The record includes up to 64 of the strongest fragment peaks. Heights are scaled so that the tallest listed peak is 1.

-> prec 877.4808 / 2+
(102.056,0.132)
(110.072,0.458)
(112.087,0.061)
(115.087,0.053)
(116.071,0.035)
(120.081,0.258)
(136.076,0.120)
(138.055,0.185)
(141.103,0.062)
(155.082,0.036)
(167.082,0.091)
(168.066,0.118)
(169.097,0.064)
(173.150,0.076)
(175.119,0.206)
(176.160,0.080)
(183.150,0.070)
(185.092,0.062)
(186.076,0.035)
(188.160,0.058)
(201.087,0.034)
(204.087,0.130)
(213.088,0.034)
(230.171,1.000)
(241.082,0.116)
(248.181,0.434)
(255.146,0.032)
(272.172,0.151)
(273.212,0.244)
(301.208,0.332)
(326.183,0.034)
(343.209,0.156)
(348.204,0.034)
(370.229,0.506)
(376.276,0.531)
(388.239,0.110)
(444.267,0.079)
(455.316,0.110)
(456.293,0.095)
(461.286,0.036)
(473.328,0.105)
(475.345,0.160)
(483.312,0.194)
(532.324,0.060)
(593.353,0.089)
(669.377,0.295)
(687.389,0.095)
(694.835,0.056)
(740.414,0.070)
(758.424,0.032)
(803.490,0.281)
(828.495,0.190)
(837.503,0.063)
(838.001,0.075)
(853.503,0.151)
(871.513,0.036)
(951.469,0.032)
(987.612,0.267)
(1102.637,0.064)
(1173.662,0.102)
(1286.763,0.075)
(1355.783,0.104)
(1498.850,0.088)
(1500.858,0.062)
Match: (tmt)-AS(ph)LADALPLHIAPR
Match confidence: near certain, 99%
Also possible: none found
Modifications: a TMT 6/10/11-plex tag on the N-terminus and phosphorylation on S2 | Elemental formula: C73[13C]4H130N20[15N]O23P | Mass error: -1.1 ppm | Source protein: E3 ubiquitin-protein ligase ZNRF1 (ZNRF1, Q8ND25) | Taxon: Homo sapiens | Observed mass: 1752.947 Da | Stretches of unproven order: L3-A4, A6-L7, P8-L9
Annotation: 110.072 = imm. H, 112.087 = imm. R-NH3, 141.103 = int. AP-CO, 169.097 = int. AP, 175.119 = y1, 230.171 = whole tag, 255.146 = y2-NH3, 272.172 = y2, 273.212 = a1, 301.208 = b1, 326.183 = y3-NH3, 343.209 = y3, 348.204 = int. PLH, 370.229 = b2-H3PO4, 456.293 = y4, 461.286 = int. LPLH, 483.312 = b3-H3PO4, 532.324 = int. PLHIA, 593.353 = y5, 669.377 = b5-H3PO4, 740.414 = b6-H3PO4, 803.490 = y7, 828.495 = precursor-H3PO4²⁺, 853.503 = b7-H3PO4, 951.469 = b7, 987.612 = y9, 1102.637 = y10, 1286.763 = y12, 1355.783 = y13-H3PO4

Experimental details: The origin of the sample is Homo sapiens. Experimental condition: strain: MCF-7; material: cells; mixed conditions: estrogen; estrogen plus rapamycin. Spectra were acquired on Q Exactive.